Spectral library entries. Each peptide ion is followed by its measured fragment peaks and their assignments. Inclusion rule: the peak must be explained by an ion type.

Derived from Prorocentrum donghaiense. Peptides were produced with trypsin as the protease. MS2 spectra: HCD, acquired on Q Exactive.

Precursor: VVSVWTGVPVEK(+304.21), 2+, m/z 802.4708
[159.092,2815] = W immonium
[159.113,776] = internal VS-28
[171.149,2462] = a2
[187.108,845] = internal VS
[199.144,2800] = b2
[268.165,4511] = b3-18
[286.179,1852] = b3
[288.135,667] = internal WT
[305.209,1351] = tag ion
[367.234,933] = b4-18
[451.316,3940] = y1
[580.355,1308] = y2
[776.479,9999] = y4
[932.563,1102] = y6
[1033.610,882] = y7
Estimated confidence: confident

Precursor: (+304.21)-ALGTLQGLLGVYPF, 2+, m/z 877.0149
[101.071,1499] = Q immonium
[136.075,3131] = Y immonium
[263.137,9999] = y2
[376.246,2209] = b1
[426.197,1609] = y3
[489.327,1016] = b2
[647.391,1382] = b4
[760.479,985] = b5
[888.549,939] = b6
[945.559,4149] = b7
[1058.651,2188] = b8
[1228.742,1307] = b10
Estimated confidence: confident

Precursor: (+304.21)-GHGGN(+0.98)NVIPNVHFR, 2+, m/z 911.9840
[110.072,6046] = H immonium
[175.119,9098] = y1
[212.101,1559] = internal PN
[362.230,6793] = b1
[459.245,2673] = y3
[471.297,2873] = a2
[499.289,2615] = b2
[613.327,1670] = b4
[728.360,6908] = b5
[752.383,1699] = y6-17
[769.405,9999] = y6
[842.395,1566] = b6
[902.964,1541] = prec-18^2+
[941.464,1644] = b7
[1054.561,2203] = b8
[1095.596,9683] = y9
[1324.670,2890] = y12
Estimated confidence: confident

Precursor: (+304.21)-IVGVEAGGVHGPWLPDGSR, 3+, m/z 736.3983
[110.071,9999] = H immonium
[155.081,968] = internal GP
[157.097,820] = internal VG
[159.091,821] = W immonium
[175.119,1167] = y1
[195.087,1049] = internal HG
[284.139,809] = internal PW
[319.172,5468] = y3
[390.300,722] = a1
[418.294,3540] = b1
[517.360,1492] = b2
[531.251,2842] = y5
[561.276,1279] = y10^2+
[574.386,1107] = b3
[673.453,942] = b4
[802.491,1182] = b5
[927.468,2553] = y8
[984.492,3479] = y9
[987.581,1893] = b8
[1086.644,1448] = b9
[1121.552,893] = y10
Estimated confidence: confident

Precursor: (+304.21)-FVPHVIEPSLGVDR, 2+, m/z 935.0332
[110.072,2055] = H immonium
[175.119,2933] = y1
[235.119,1638] = internal PH
[305.210,2365] = tag ion
[334.186,839] = internal VPH
[424.284,2256] = a1
[452.278,9999] = b1
[523.351,2140] = a2
[551.346,3923] = b2
[743.402,3055] = y7
[985.530,1178] = y9
[1084.598,833] = y10
[1221.664,692] = y11
[1318.712,6287] = y12
[1417.765,960] = y13
Estimated confidence: confident